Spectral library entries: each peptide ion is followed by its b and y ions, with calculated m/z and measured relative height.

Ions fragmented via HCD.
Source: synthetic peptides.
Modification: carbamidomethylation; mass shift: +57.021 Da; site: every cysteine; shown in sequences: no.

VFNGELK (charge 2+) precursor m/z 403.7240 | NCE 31
147.113:490 [y1]
247.144:150 [b2]
260.197:740 [y2]
389.239:70 [y3]
446.261:390 [y4]
560.304:1000 [y5]
707.372:900 [y6]

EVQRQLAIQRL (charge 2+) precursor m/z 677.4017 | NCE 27
416.262:111 [y3]
513.278:139 [b4]
529.346:167 [y4]
600.383:194 [y5]
611.854:833 [b10 2+]
612.880:1000 [y10 2+]
713.467:139 [y6]
754.421:111 [b6]
825.458:139 [b7]
841.525:222 [y7]
938.542:333 [b8]
1066.600:83 [b9]

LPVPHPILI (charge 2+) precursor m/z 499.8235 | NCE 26
132.102:200 [y1]
211.144:300 [b2]
245.186:510 [y2]
310.213:140 [b3]
321.192:120 [b6 2+]
377.734:800 [b7 2+]
394.755:20 [y7 2+]
407.265:20 [b4]
434.276:640 [b8 2+]
443.281:1000 [y8 2+]
455.323:270 [y4]
544.324:260 [b5]
592.382:50 [y5]
641.377:150 [b6]
689.434:580 [y6]
754.461:610 [b7]
788.503:310 [y7]
867.545:260 [b8]
885.556:420 [y8]

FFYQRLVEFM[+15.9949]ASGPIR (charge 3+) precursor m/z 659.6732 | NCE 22
175.119:40 [y1]
295.144:230 [b2]
374.195:70 [y7 2+]
385.256:40 [y3]
428.229:90 [b6 2+]
442.277:160 [y4]
447.729:220 [y8 2+]
458.207:20 [b3]
477.763:120 [b7 2+]
512.250:70 [y9 2+]
529.309:280 [y5]
542.285:140 [b8 2+]
561.784:40 [y10 2+]
600.346:350 [y6]
615.819:130 [b9 2+]
618.326:10 [y11 2+]
689.337:200 [b10 2+]
696.377:70 [y12 2+]
724.855:140 [b11 2+]
742.367:20 [b5]
747.382:180 [y7]
760.406:160 [y13 2+]
768.371:60 [b12 2+]
796.882:20 [b13 2+]
841.938:1000 [y14 2+]
855.451:70 [b6]
894.450:110 [y8]
915.472:100 [y15 2+]
954.520:120 [b7]
1023.493:180 [y9]
1083.562:190 [b8]
1230.631:60 [b9]

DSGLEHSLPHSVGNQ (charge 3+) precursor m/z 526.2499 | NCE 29
147.076:510 [y1]
203.066:320 [b2]
260.088:50 [b3]
261.119:30 [y2]
318.141:10 [y3]
373.172:60 [b4]
417.209:20 [y4]
420.198:20 [b8 2+]
502.214:30 [b5]
537.254:190 [b10 2+]
538.268:50 [y10 2+]
580.770:330 [b11 2+]
602.789:10 [y11 2+]
630.304:140 [b12 2+]
639.273:70 [b6]
641.300:30 [y6]
658.815:500 [b13 2+]
687.842:190 [y13 2+]
715.837:1000 [b14 2+]
726.305:60 [b7]
731.358:20 [y14 2+]
738.353:50 [y7]
839.389:140 [b8]
936.442:30 [b9]
1073.501:50 [b10]
1075.528:10 [y10]

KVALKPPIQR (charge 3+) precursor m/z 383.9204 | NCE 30
175.119:50 [y1]
228.171:20 [b2]
257.161:70 [y4 2+]
299.208:10 [b3]
303.178:40 [y2]
305.687:530 [y5 2+]
319.223:30 [b6 2+]
369.735:120 [y6 2+]
412.292:60 [b4]
416.262:60 [y3]
426.277:10 [y7 2+]
461.795:160 [y8 2+]
511.329:200 [y9 2+]
513.314:510 [y4]
540.387:40 [b5]
610.367:1000 [y5]
738.462:70 [y6]
851.546:30 [y7]

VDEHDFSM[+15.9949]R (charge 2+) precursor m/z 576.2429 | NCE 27
175.119:70 [y1]
215.103:190 [b2]
344.145:60 [b3]
404.674:690 [y6 2+]
409.186:130 [y3]
469.195:1000 [y7 2+]
481.204:170 [b4]
526.709:780 [y8 2+]
556.255:270 [y4]
596.231:210 [b5]
671.282:520 [y5]
743.299:60 [b6]
808.341:190 [y6]
937.383:110 [y7]
977.367:20 [b8]
1052.410:50 [y8]

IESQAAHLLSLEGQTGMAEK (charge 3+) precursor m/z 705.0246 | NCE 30
147.113:187 [y1]
243.134:824 [b2]
276.155:121 [y2]
330.166:55 [b3]
347.193:352 [y3]
369.182:55 [b7 2+]
425.725:121 [b8 2+]
478.233:121 [y4]
525.783:99 [b10 2+]
535.254:428 [y5]
636.302:539 [y6]
737.358:286 [b7]
757.388:176 [y14 2+]
764.361:110 [y7]
821.382:956 [y8]
828.425:110 [y16 2+]
850.442:297 [b8]
883.941:33 [b17 2+]
892.454:44 [y17 2+]
919.459:66 [b18 2+]
935.970:1000 [y18 2+]
950.425:571 [y9]
963.526:231 [b9]
1000.491:450 [y19 2+]
1050.558:374 [b10]
1063.509:198 [y10]
1150.541:561 [y11]
1263.625:341 [y12]
1376.709:132 [y13]